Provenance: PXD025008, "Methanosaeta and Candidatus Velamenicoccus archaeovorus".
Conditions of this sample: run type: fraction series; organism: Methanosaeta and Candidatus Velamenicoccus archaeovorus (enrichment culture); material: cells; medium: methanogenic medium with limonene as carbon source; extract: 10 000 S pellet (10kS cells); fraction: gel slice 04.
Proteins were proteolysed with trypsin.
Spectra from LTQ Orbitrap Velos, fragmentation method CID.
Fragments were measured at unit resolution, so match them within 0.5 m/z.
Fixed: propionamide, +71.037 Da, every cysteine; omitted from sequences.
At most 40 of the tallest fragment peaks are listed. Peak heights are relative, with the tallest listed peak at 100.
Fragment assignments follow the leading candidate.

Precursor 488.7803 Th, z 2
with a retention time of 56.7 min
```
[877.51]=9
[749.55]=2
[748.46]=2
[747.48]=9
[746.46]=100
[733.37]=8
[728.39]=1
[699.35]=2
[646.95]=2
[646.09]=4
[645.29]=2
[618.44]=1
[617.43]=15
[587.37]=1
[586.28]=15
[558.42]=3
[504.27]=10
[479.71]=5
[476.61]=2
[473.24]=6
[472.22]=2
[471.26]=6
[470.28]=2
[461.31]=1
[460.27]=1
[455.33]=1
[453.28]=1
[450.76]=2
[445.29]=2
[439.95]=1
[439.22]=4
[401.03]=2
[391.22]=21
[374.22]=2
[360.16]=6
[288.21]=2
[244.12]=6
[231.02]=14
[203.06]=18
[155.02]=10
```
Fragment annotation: [(244.12, "y2"), (391.22, "y3"), (504.27, "y4"), (617.43, "y5"), (746.46, "y6"), (877.51, "y7"), (439.22, "y7(2+)"), (231.02, "b2"), (360.16, "b3"), (473.24, "b4"), (586.28, "b5"), (733.37, "b6"), (203.06, "a2"), (445.29, "a4"), (558.42, "a5"), (479.71, "p-H2O(2+)"), (587.37, "b5 isotope"), (618.44, "y5 isotope"), (747.48, "y6 isotope")]
Call: VMELLFPK
Posterior probability: 0.99
Other possibilities: nothing close
Elemental formula: C47H77N9O11S; Precursor error: -0.3 ppm; Matched intensity: 83%; Observed mass: 975.546 Da; Order not fixed by the main ion series: P7-K8